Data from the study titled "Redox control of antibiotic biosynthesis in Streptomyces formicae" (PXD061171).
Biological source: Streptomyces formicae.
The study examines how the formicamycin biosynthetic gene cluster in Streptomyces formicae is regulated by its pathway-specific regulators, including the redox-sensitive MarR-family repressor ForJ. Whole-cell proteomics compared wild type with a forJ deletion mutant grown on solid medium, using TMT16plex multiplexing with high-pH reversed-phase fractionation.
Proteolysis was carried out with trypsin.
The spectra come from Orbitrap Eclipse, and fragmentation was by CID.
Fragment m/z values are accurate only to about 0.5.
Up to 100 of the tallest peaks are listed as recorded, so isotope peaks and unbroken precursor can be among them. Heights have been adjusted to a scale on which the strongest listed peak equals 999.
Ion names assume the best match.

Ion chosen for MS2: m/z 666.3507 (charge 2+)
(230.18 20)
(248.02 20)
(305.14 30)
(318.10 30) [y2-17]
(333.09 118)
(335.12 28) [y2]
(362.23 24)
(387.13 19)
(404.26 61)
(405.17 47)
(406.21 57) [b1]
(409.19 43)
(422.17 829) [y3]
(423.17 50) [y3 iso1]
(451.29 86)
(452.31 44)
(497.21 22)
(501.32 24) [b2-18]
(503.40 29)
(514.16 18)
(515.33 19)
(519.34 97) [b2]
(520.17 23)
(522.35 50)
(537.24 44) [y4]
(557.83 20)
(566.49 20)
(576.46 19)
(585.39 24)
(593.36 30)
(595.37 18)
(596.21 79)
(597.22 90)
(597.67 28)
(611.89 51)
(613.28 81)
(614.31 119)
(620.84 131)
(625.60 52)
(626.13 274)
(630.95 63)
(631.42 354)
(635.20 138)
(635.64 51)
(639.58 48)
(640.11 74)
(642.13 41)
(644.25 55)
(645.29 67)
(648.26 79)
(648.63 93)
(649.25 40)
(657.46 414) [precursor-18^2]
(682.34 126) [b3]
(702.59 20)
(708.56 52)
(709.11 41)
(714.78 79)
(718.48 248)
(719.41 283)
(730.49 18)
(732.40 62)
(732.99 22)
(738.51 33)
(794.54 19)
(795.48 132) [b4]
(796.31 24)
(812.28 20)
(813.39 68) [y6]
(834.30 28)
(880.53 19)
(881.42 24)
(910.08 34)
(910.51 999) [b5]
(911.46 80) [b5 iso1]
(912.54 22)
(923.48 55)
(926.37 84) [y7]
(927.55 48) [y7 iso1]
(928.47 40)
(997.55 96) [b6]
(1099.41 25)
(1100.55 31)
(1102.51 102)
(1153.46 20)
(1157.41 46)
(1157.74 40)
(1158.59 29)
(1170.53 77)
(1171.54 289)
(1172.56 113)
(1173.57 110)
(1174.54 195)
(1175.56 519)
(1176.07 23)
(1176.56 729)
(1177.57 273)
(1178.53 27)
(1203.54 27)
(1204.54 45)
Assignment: [TMTpro]-TLYLDSC[Carbamidomethyl]R, 99%
Formula: C51[13C]7H95N13[15N]2O18S; Calculated monoisotopic mass: 1330.6876 Da; Precursor error: -0.5 ppm; Matched intensity: 32%; Bond coverage: 6 of 7; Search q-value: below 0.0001; Taxon: Streptomyces formicae; Order not fixed by the main ion series: C7-R8